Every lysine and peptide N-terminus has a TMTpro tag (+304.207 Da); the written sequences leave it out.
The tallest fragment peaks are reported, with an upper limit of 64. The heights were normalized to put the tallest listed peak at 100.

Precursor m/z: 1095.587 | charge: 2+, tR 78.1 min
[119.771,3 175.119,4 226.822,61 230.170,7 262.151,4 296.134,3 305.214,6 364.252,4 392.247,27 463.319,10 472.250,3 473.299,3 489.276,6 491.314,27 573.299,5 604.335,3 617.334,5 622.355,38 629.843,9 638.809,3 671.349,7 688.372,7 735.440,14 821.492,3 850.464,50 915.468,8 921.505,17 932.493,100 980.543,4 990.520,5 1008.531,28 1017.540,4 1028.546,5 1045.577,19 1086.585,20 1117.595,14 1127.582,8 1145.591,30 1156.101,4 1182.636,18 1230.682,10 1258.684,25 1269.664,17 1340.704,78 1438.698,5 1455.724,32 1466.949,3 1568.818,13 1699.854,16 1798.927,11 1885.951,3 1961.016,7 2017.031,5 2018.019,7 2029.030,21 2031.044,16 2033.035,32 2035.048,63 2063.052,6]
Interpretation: SVMIDASHLPFAQNISR (very high, 99%)
PTMs: only the fixed ones; Calculated mass: 2189.1588 Da; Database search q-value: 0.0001
Assignments:
[119.771,3(unassigned) 175.119,4(y1) 226.822,61(unassigned) 230.170,7(unassigned) 262.151,4(y2) 296.134,3(ASH internal) 305.214,6(tag ion) 364.252,4(a1) 392.247,27(b1) 463.319,10(a2) 472.250,3(y4-NH3) 473.299,3(b2-H2O) 489.276,6(y4) 491.314,27(b2) 573.299,5(b8++) 604.335,3(unassigned) 617.334,5(y5) 622.355,38(b3) 629.843,9(b9++) 638.809,3(unassigned) 671.349,7(y6-NH3) 688.372,7(y6) 735.440,14(b4) 821.492,3(unassigned) 850.464,50(b5) 915.468,8(y8-NH3) 921.505,17(b6) 932.493,100(y8) 980.543,4(a7) 990.520,5(b7-H2O) 1008.531,28(b7) 1017.540,4(unassigned) 1028.546,5(y9-NH3) 1045.577,19(y9) 1086.585,20(p-H2O++) 1117.595,14(a8) 1127.582,8(b8-H2O) 1145.591,30(b8) 1156.101,4(unassigned) 1182.636,18(y10) 1230.682,10(a9) 1258.684,25(b9) 1269.664,17(y11) 1340.704,78(y12) 1438.698,5(y13-NH3) 1455.724,32(y13) 1466.949,3(unassigned) 1568.818,13(y14) 1699.854,16(y15) 1798.927,11(y16) 1885.951,3(unassigned) 1961.016,7(unassigned) 2017.031,5(unassigned) 2018.019,7(unassigned) 2029.030,21(unassigned) 2031.044,16(unassigned) 2033.035,32(unassigned) 2035.048,63(unassigned) 2063.052,6(unassigned)]

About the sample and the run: The digest was prepared with trypsin. Instrument = Orbitrap Fusion Lumos.